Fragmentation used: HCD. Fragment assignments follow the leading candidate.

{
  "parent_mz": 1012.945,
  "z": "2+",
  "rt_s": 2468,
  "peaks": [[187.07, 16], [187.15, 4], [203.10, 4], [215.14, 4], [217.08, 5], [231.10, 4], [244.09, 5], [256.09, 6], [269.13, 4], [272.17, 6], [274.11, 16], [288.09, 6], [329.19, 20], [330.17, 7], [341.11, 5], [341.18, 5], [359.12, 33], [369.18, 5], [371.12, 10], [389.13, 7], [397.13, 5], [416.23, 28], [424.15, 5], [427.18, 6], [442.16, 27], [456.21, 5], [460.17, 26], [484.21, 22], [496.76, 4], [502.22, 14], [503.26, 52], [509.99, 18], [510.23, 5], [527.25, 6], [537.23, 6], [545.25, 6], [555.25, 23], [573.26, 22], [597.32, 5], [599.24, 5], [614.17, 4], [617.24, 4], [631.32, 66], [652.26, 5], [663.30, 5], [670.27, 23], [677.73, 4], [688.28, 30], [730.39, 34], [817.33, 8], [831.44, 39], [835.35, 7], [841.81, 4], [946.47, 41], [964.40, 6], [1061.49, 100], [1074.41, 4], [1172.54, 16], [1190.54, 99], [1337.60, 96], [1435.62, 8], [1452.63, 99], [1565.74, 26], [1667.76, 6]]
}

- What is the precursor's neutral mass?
  Result 2023.875 Da; calc: (m/z − 1.00728) × 2.

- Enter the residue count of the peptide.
  19 residues long.

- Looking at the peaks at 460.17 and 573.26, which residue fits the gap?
  The gap equals 113.09 and corresponds to leucine or isoleucine (L/I), which has a residue mass of 113.08.

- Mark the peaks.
  b2 187.07 | internal TL-CO 187.15 | internal TL 215.14 | internal DT 217.08 | b3 244.09 | internal GDT-H2O 256.09 | y2 272.17 | internal GDT 274.11 | internal DGD 288.09 | y3 329.19 | internal DTL 330.17 | b4-H2O 341.11 | b4 359.12 | internal DGDT 389.13 | y4 416.23 | b5-H2O 442.16 | b5 460.17 | y5 503.26 | b6-H2O 555.25 | b6 573.26 | y6 631.32 | b7-H2O 670.27 | b7 688.28 | y7 730.39 | b8-H2O 817.33 | y8 831.44 | b8 835.35 | y9 946.47 | b9 964.40 | y10 1061.49 | y11-H2O 1172.54 | y11 1190.54 | y12 1337.60 | y13-NH3 1435.62 | y13 1452.63 | y14 1565.74

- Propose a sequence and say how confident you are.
  ADGDTLDFEDDTVQSSGPR, 99%

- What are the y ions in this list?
  y2, y3, y4, y5, y6, y7, y8, y9, y10, y11, y12, y13 and y14.

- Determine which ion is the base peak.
  The peak at m/z 1061.49 comes from y10, that is, the last 10 residues (DDTVQSSGPR), charge 1+.